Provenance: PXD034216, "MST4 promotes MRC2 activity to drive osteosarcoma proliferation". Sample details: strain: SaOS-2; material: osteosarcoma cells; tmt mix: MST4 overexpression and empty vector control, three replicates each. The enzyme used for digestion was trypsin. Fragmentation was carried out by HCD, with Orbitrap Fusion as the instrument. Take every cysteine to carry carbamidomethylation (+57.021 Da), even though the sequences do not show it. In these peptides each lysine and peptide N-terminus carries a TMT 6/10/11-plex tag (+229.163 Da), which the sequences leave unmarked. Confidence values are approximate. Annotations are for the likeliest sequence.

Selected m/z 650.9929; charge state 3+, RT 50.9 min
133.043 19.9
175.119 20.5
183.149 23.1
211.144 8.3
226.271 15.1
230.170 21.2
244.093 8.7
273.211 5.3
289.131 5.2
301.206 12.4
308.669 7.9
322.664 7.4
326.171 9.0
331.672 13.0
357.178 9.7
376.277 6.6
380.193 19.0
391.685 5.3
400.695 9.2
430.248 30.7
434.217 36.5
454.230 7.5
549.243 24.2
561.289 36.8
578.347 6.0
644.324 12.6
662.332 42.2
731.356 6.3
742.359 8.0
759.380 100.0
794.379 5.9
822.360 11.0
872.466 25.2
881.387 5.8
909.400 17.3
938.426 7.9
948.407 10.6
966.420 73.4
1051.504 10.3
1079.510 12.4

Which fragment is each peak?
175.119	y(1)
434.217	y(3)
549.243	y(4)
331.672	y(5)++
759.380	y(6)
380.193	y(6)++
872.466	y(7)
301.206	b(1)
430.248	b(2)
561.289	b(3)
662.332	b(4)
822.360	b(5)
909.400	b(6)
966.420	b(7)
1079.510	b(8)
289.131	y(2)-NH3
322.664	y(5)-H2O++
742.359	y(6)-NH3
644.324	b(4)-H2O
948.407	b(7)-H2O
273.211	a(1)
938.426	a(7)
1051.504	a(8)
183.149	internal LP-CO
211.144	internal LP
244.093	internal DQ
326.171	internal PID
357.178	internal IDQ
454.230	internal PIDQ
133.043	immonium C(cam)
230.170	intact tag

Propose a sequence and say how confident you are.
AEMTCSGILPIDQMR, high

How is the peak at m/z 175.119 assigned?
It is y(1) at m/z 175.119: the last residue (R), charge 1+.

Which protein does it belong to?
Large subunit GTPase 1 homolog (LSG1, Q9H089), residues 451 to 465.